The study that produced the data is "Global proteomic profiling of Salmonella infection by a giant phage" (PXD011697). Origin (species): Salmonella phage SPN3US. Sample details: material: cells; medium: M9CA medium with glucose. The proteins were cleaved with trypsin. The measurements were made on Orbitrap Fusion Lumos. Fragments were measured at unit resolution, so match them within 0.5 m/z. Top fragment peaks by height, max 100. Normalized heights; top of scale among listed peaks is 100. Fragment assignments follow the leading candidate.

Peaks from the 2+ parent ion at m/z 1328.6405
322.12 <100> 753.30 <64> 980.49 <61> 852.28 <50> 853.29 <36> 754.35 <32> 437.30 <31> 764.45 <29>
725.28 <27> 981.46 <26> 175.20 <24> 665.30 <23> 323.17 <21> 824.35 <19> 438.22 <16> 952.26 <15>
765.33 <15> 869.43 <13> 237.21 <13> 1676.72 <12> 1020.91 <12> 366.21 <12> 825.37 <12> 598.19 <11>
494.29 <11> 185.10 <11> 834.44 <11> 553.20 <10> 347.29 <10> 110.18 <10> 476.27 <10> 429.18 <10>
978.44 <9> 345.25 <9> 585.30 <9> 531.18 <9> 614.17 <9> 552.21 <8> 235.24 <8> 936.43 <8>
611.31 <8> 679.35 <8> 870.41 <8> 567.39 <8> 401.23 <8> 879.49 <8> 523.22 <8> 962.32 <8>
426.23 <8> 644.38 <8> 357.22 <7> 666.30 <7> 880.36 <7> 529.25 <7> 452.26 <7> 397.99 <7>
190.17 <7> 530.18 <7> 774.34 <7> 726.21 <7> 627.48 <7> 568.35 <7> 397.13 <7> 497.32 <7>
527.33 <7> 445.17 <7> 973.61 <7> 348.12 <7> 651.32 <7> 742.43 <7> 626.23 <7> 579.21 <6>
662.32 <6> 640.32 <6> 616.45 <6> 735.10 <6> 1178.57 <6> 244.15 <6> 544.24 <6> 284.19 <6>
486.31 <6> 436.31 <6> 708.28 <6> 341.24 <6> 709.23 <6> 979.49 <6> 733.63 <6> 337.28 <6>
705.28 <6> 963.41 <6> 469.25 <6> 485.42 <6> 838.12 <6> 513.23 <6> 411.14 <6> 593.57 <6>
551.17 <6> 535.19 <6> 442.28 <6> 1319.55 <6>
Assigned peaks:
mz,ion
110.18,imm. H
175.20,y1
284.19,b3-H2O
322.12,y2
341.24,b4-H2O
437.30,y3
469.25,b6-H2O
535.19,y4-NH3
552.21,y4
598.19,b7-H2O
616.45,b7
665.30,y5
666.30,y5 isotope
725.28,a8
753.30,b8
754.35,b8 isotope
764.45,y6
765.33,y6 isotope
824.35,a9
834.44,b9-H2O
852.28,b9
879.49,y7
978.44,y8
979.49,y8 isotope
1020.91,y18++
1178.57,y10
Assignment: TAEGGAEHVQ(+0.98)PITGESIVDVLDDFR
Reliability: favoured
Also possible: n/a